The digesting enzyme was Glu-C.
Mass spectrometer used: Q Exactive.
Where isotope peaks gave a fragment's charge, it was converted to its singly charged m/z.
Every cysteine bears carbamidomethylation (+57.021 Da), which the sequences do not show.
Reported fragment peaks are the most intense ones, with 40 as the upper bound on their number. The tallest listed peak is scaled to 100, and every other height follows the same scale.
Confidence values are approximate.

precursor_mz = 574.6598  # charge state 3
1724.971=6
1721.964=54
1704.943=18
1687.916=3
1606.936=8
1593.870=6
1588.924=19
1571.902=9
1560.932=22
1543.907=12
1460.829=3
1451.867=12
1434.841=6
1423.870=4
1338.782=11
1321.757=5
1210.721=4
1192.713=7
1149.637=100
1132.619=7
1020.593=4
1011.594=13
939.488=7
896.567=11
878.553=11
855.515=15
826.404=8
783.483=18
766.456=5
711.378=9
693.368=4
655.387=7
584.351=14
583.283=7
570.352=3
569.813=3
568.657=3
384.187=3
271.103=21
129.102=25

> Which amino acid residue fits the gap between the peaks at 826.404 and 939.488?
Between the peaks lies a gap of 113.084, matching leucine or isoleucine (L/I), for which the residue mass is 113.084.

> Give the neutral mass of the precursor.
1720.958 Da, the result of (m/z minus 1.00728) times 3.

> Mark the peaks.
271.103: y2
384.187: y3
568.657: parent-18^3+
569.813: y10^2+
570.352: b10^2+
583.283: y5
584.351: b5
655.387: b6
693.368: y6-18
711.378: y6
766.456: b7-17
783.483: b7
826.404: y7
878.553: b8-18
896.567: b8
939.488: y8
1011.594: b9
1192.713: b11-18
1210.721: b11
1321.757: b12-17
1338.782: b12
1423.870: a13
1434.841: b13-17
1451.867: b13
1560.932: a14
1571.902: b14-17
1588.924: b14
1593.870: y14
1721.964: parent

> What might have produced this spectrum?
1) KALRDAKLDKAQIHD (secure, 99%)